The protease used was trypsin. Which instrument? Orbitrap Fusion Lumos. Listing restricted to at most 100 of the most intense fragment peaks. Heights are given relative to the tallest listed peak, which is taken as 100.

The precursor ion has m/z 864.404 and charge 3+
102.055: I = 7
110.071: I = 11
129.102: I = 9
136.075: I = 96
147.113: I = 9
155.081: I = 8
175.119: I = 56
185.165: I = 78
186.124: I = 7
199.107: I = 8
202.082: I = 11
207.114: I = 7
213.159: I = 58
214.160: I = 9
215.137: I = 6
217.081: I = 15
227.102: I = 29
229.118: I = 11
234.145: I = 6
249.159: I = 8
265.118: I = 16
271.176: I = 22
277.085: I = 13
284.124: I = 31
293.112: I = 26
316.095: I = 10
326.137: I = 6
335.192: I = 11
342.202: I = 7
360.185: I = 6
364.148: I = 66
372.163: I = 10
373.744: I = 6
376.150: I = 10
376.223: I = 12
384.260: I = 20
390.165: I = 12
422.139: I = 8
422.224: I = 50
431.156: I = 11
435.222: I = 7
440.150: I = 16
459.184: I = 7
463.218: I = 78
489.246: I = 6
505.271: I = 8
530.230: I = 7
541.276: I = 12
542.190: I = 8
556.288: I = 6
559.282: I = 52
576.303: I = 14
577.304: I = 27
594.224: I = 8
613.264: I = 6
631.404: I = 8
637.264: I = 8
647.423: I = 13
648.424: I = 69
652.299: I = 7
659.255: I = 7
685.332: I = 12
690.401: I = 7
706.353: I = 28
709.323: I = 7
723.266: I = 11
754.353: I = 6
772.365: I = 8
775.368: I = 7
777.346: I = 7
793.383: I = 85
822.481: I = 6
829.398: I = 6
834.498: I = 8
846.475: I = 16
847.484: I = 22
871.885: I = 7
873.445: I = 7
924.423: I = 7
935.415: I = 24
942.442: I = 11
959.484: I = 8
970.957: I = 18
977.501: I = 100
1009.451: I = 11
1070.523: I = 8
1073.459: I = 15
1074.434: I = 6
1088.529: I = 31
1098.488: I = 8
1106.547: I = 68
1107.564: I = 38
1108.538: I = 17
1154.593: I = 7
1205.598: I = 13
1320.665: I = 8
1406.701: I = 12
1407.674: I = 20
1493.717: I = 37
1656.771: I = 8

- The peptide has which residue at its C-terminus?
  Lysine, written K.

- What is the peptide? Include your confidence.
  VLYEM[+15.9949]GPEYSSNVELASFHSTSK
Conf.: 0.99

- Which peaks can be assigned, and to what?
  147.11 → y(1)+
234.15 → y(2)+
335.19 → y(3)+
422.22 → y(4)+
559.28 → y(5)+
706.35 → y(6)+
793.38 → y(7)+
977.50 → y(9)+
1106.55 → y(10)+
1205.60 → y(11)+
1406.70 → y(13)+
1493.72 → y(14)+
1656.77 → y(15)+
213.16 → b(2)+
376.22 → b(3)+
505.27 → b(4)+
652.30 → b(5)+
709.32 → b(6)+
935.42 → b(8)+
1098.49 → b(9)+
129.10 → y(1)-H2O+
541.28 → y(5)-H2O+
775.37 → y(7)-H2O+
959.48 → y(9)-H2O+
1088.53 → y(10)-H2O+
185.17 → a(2)+
155.08 → int GP
199.11 → int PE-CO
202.08 → int SN
227.10 → int PE
229.12 → int VE
265.12 → int YE-CO
277.09 → int EM[+15.9949]
284.12 → int GPE
293.11 → int YE
342.20 → int VEL
372.16 → int SFH
390.17 → int PEY
422.14 → int YEM[+15.9949]-H2O
431.16 → int EM[+15.9949]GP
440.15 → int YEM[+15.9949]
102.06 → immonium E
110.07 → immonium H
136.08 → immonium Y

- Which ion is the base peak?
  m/z 977.501 is due to y(9)+, that is, the last 9 residues (LASFHSTSK), charge 1+.